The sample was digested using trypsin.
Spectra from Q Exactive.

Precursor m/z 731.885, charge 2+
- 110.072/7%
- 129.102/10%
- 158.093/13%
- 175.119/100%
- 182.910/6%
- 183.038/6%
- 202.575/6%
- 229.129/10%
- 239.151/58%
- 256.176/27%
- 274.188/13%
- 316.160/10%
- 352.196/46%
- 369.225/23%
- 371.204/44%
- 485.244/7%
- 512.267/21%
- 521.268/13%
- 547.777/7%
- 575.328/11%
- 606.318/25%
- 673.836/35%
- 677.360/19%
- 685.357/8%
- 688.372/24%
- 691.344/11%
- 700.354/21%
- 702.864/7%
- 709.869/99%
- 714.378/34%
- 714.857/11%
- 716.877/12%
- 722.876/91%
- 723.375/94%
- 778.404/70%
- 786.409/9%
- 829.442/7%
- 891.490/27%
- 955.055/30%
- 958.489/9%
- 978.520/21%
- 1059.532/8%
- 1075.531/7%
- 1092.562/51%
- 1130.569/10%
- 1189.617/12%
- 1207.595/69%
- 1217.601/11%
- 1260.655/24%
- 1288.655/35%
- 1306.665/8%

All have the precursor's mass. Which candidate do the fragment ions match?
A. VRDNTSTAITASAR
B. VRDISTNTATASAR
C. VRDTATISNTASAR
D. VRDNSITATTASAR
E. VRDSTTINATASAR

Answer: D

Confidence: 99%
Fragment assignments: 175.12 y1, 606.32 y6, 677.36 y7, 778.40 y8, 891.49 y9, 978.52 y10, 1092.56 y11, 1207.60 y12, 256.18 b2, 371.20 b3, 485.24 b4, 685.36 b6, 786.41 b7, 958.49 b9, 1059.53 b10, 1130.57 b11, 1217.60 b12, 1288.66 b13, 158.09 y1-NH3, 229.13 y2-NH3, 316.16 y3-NH3, 1075.53 y11-NH3, 673.84 y13-NH3^2, 239.15 b2-NH3, 521.27 b10-H2O^2, 1189.62 a12, 1260.66 a13, 722.88 parent-H2O^2, 723.38 parent-NH3^2